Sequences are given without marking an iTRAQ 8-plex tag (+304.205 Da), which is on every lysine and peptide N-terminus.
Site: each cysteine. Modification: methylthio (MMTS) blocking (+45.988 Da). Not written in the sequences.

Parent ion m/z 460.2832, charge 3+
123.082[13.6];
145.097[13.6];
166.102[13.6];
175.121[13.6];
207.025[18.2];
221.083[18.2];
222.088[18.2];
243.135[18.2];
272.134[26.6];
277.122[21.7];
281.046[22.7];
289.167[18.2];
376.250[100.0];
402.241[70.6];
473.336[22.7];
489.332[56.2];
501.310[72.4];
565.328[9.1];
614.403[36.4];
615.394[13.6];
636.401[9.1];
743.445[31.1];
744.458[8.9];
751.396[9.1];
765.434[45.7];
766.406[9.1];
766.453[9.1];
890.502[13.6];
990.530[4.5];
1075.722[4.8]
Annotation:
175.121  y1
243.135  internal EI
272.134  y2-NH3
289.167  y2
376.250  b1
402.241  y3
489.332  b2
501.310  y4
614.403  y5
636.401  b3
743.445  y6
765.434  b4
890.502  y7
Best candidate: AIFEIVLNR, 0.99
Matched intensity: 69%; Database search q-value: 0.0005; Source protein: U5 small nuclear ribonucleoprotein 200 kDa helicase (SNRNP200, O75643); Protein positions: 1094-1102; Organism: Homo sapiens; Neutral mass: 1377.828 Da

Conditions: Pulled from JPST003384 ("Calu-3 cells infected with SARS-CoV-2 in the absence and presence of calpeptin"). Material from Homo sapiens was analysed. Experimental condition: strain: Calu-3; material: cells. Proteins were cut into peptides with trypsin. Recorded on TripleTOF 5600.